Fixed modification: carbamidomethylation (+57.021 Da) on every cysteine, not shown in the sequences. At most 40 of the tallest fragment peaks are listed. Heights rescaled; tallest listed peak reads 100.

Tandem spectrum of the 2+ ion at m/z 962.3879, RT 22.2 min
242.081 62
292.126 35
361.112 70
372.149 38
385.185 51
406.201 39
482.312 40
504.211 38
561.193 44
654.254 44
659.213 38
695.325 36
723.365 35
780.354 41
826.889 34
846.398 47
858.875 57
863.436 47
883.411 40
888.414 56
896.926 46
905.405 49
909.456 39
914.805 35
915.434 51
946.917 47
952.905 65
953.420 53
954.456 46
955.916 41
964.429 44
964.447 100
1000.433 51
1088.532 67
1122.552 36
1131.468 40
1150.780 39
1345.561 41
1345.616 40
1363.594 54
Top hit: (+42.01)-M(+15.99)NGEADCPTDLEM(+15.99)AAPK 0.60
Neutral mass: 1922.761 Da
Assigned peaks:
242.081 62 none
292.126 35 none
361.112 70 b3
372.149 38 none
385.185 51 none
406.201 39 none
482.312 40 none
504.211 38 none
561.193 44 b5
654.254 44 none
659.213 38 none
695.325 36 none
723.365 35 none
780.354 41 none
826.889 34 none
846.398 47 none
858.875 57 y16-H2O²⁺
863.436 47 none
883.411 40 none
888.414 56 none
896.926 46 none
905.405 49 none
909.456 39 none
914.805 35 none
915.434 51 none
946.917 47 none
952.905 65 none
953.420 53 none
954.456 46 none
955.916 41 none
964.429 44 none
964.447 100 none
1000.433 51 none
1088.532 67 y10
1122.552 36 none
1131.468 40 none
1150.780 39 none
1345.561 41 y12-H2O
1345.616 40 none
1363.594 54 y12

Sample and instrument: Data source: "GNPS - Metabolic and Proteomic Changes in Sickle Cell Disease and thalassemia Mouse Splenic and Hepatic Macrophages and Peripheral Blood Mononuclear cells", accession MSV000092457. The material is from Mus musculus. Conditions of this sample: material: spleen macrophages; health: beta-thalassemia; genotype: Hbbth3/+ (heterozygous beta1/beta2 globin deletion). The digest was prepared with trypsin. Run on timsTOF Pro 2.